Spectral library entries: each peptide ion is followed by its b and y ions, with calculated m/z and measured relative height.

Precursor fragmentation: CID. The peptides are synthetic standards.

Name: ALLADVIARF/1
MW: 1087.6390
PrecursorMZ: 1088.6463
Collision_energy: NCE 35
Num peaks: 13
369.250 20 b4
393.224 20 y3
484.277 70 b5
506.309 30 y4
583.345 140 b6
605.377 999 y5
696.429 70 b7
720.404 80 y6
767.466 40 b8
791.441 40 y7
904.525 70 y8
923.567 509 b9
1017.609 10 y9

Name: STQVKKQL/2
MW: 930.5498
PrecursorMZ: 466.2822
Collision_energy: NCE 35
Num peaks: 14
189.087 192 b2
260.160 154 y2
317.146 269 b3
372.242 615 y6++
388.255 461 y3
400.735 999 b7++
416.214 423 b4
422.766 461 y7++
516.350 500 y4
544.309 77 b5
615.419 615 y5
672.404 615 b6
743.477 307 y6
800.462 77 b7

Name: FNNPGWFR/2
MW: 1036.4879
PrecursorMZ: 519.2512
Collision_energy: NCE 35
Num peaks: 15
175.119 20 y1
262.119 460 b2
322.187 200 y2
331.674 50 y5++
376.162 190 b3
388.696 140 y6++
445.717 30 y7++
508.267 70 y3
530.236 20 b5
565.288 90 y4
662.341 999 y5
716.315 70 b6
776.384 529 y6
863.383 20 b7
890.427 30 y7

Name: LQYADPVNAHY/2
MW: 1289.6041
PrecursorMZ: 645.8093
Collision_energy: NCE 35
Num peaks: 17
242.150 370 b2
319.140 20 y2
390.177 20 y3
405.213 170 b3
476.250 80 b4
504.220 60 y4
525.238 70 y9++
555.272 50 b10++
589.267 60 y10++
591.277 260 b5
700.341 559 y6
787.398 40 b7
815.368 290 y7
886.405 340 y8
901.441 20 b8
972.479 10 b9
1049.469 999 y9

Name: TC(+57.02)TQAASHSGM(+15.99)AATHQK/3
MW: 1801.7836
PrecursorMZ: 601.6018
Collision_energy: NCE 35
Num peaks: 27
257.143 20 y4++
262.086 50 b2
275.171 20 y2
363.133 10 b3
412.230 40 y3
429.182 20 b8++
430.208 10 y8++
473.724 30 y9++
491.192 20 b4
513.278 70 y4
542.254 80 y10++
562.229 160 b5
574.727 50 b11++
584.315 270 y5
585.770 110 y11++
610.245 20 b12++
621.288 160 y12++
645.764 40 b13++
655.352 50 y6
656.807 450 y13++
720.836 290 y14++
764.817 50 b15++
771.360 999 y15++
857.357 20 b8
859.409 20 y8
946.441 20 y9
1001.411 10 b10